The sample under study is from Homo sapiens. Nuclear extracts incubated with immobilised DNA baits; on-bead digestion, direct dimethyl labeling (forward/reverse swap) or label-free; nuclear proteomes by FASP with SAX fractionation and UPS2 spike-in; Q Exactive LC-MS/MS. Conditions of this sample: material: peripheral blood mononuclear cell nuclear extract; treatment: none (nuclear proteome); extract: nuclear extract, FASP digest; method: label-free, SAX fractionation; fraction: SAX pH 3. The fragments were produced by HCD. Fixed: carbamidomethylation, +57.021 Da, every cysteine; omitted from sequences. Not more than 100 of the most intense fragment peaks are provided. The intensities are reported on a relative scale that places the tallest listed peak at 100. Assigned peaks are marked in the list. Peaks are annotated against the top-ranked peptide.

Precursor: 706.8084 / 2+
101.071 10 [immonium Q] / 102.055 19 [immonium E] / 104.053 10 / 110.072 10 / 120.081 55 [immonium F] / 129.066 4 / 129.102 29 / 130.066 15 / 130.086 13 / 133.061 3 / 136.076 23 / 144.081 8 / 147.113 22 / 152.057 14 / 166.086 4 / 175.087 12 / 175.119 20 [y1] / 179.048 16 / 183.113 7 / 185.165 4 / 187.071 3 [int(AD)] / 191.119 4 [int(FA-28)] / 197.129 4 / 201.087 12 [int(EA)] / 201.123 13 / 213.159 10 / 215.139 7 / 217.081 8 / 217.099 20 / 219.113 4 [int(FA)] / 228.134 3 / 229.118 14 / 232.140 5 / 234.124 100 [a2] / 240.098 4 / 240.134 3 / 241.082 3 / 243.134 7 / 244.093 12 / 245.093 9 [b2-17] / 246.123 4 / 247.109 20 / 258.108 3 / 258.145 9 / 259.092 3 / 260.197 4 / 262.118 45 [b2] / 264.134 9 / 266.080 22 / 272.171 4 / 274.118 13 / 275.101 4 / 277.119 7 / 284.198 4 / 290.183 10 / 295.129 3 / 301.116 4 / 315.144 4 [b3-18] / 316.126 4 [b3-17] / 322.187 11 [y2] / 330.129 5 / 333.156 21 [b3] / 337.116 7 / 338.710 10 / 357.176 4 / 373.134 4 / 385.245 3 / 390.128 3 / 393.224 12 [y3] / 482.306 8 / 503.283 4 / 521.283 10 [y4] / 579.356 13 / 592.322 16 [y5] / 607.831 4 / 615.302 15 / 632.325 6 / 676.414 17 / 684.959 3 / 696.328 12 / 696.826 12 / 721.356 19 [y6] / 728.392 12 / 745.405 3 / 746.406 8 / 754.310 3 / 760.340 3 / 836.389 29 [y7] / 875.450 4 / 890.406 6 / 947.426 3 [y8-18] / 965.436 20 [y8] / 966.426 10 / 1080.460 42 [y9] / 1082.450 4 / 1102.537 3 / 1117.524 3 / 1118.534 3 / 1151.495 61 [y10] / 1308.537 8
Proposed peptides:
1. NFADEDEAQAFR, 0.99
Modified residues: none; Formula: C60H85N17O23; Calculated monoisotopic mass: 1411.6004 Da; Precursor error: +1.3 ppm; Intensity explained: 46%; Backbone bonds with an ion: 10 of 11; Source protein: Actin nucleation-promoting factor WAS (WAS, P42768); Position in protein: 127-138; Protein's organism: Homo sapiens; Residues whose order the peaks leave open: N1-F2